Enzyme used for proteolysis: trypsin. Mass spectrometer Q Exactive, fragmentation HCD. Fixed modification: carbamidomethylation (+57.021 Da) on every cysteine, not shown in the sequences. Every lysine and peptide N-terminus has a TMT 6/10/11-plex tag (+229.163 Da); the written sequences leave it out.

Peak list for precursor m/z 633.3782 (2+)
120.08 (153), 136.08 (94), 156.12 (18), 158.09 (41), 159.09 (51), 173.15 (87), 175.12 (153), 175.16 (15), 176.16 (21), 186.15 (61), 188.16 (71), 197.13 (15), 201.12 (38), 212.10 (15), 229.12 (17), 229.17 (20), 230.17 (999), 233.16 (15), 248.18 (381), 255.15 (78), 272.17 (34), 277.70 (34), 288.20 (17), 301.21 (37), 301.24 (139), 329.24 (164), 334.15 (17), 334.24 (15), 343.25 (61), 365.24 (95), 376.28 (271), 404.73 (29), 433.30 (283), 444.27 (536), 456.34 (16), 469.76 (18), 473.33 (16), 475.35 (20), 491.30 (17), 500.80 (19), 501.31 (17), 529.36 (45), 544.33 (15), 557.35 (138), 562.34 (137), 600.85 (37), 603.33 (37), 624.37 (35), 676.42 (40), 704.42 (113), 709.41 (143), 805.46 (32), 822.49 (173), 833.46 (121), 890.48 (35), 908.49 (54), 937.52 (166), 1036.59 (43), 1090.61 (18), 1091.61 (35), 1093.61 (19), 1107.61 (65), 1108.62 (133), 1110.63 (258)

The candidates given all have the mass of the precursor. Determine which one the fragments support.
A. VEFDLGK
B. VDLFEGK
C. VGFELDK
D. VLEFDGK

Chosen: B (VDLFEGK). Count of matched b and y ions: 6 for A, 12 for B, 5 for C and 6 for D.

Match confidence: near certain
Marked peaks: 120.08: imm F; 201.12: int(DL-CO); 229.12: int(DL); 230.17: intact tag; 301.24: a1; 329.24: b1; 376.28: y1; 433.30: y2; 444.27: b2; 529.36: a3; 544.33: y3-H2O; 557.35: b3; 562.34: y3; 624.37: parent-H2O²⁺; 676.42: a4; 704.42: b4; 709.41: y4; 805.46: y5-NH3; 822.49: y5; 833.46: b5; 890.48: b6; 937.52: y6